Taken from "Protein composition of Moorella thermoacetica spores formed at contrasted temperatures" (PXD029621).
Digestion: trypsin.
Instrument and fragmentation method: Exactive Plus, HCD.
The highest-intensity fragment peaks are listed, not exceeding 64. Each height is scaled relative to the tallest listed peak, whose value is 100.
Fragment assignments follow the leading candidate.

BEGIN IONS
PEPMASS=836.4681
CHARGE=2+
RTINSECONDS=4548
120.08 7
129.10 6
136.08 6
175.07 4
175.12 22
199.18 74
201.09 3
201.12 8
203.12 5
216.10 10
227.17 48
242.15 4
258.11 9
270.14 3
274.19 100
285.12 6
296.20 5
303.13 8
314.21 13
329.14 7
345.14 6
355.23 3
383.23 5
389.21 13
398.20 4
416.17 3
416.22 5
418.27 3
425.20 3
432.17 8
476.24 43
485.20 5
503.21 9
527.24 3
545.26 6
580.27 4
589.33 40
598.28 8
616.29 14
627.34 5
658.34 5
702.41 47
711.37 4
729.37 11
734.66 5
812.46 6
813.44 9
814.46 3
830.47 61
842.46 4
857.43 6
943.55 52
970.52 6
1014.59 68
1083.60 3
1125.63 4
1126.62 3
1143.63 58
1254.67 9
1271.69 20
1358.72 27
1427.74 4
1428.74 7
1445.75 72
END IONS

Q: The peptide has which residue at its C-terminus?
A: That is arginine (R).

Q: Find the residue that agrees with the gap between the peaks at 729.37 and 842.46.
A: The gap amounts to 113.09; the matching residue is leucine or isoleucine (L/I) at residue mass 113.08.

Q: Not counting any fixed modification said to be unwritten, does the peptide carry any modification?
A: No, none to report.

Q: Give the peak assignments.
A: y1 +R at 175.12, y2 +V at 274.19, y3 +D at 389.21, y4 +S at 476.24, y5 +L at 589.33, y6 +L at 702.41, y7 +Q at 830.47, y8 +L at 943.55, y9 +A at 1014.59, y10 +E at 1143.63, y11 +Q at 1271.69, y12 +S at 1358.72, y13 +S at 1445.75, b2 +IL at 227.17, b3 +S at 314.21, b6 +SQE at 658.34, b7 +A at 729.37, b8 +L at 842.46, b9 +Q at 970.52, b10 +L at 1083.60, y7-H2O at 812.46, y7-NH3 at 813.44, y11-NH3 at 1254.67, y11-H2O++ at 627.34, y13-H2O at 1427.74, y13-NH3 at 1428.74, b3-H2O at 296.20, b4-H2O at 383.23, b7-H2O at 711.37, a2 at 199.18, a8 at 814.46, internal SS at 175.07, internal EA at 201.09, internal LS at 201.12, internal SQ at 216.10, internal LQ at 242.15, internal QE at 258.11, internal SSQ-H2O at 285.12, internal SSQ at 303.13, internal QEA at 329.14, internal SQE at 345.14, internal LQL at 355.23, internal SSQE at 432.17

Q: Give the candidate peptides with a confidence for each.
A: {"ILSSQEALQLLSDVR": 0.99}